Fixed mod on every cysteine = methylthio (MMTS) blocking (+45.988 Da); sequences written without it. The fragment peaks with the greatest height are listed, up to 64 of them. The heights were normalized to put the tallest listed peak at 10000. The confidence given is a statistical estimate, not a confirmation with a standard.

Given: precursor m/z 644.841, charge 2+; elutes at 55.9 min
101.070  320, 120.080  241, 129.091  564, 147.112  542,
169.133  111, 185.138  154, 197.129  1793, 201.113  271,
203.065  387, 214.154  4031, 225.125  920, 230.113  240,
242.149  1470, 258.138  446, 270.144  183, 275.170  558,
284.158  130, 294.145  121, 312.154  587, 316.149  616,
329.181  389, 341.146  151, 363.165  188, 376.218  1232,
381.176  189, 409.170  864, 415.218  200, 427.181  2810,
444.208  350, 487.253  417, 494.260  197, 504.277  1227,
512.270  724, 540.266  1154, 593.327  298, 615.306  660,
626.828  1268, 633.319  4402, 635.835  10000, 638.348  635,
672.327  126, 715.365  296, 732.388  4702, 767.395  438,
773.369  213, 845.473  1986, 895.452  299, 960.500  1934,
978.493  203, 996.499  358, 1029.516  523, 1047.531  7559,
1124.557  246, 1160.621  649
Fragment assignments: a1+ 101.07; y1+ 147.11; internal SD 203.07; a2+ 214.15; b2-NH3+ 225.13; internal QT 230.11; b2+ 242.15; y2+ 275.17; b3-NH3+ 312.15; internal LSD 316.15; b3+ 329.18; y3+ 376.22; internal SDLV 415.22; b4-NH3+ 427.18; b4+ 444.21; y4-NH3+ 487.25; y4+ 504.28; b5-NH3+ 540.27; y5-H2O+ 615.31; y5+ 633.32; parent-H2O++ 635.84; b6-H2O+ 638.35; y6-NH3+ 715.37; y6+ 732.39; b7-H2O+ 767.40; y7+ 845.47; b8-H2O+ 895.45; y8+ 960.50; b9-H2O+ 996.50; y9-H2O+ 1029.52; y9+ 1047.53; b10-H2O+ 1124.56; y10+ 1160.62
Putative IDs:
* QLSDLVEQTQK: firm
PTMs: none
Calculated monoisotopic mass: 1287.6670 Da
Intensity explained: 86%
Bonds covered: 10 of 10
Order taken from the database: none

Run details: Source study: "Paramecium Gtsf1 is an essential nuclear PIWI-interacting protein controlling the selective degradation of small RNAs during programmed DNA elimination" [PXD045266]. Organism of origin: Paramecium triaurelia. Sample conditions: strain: 51; material: whole cells; time: about 1.5 h before onset of autogamy; extract: anti-FLAG immunoprecipitation. Digestion of the proteins employed trypsin. Acquired on LTQ Orbitrap Elite.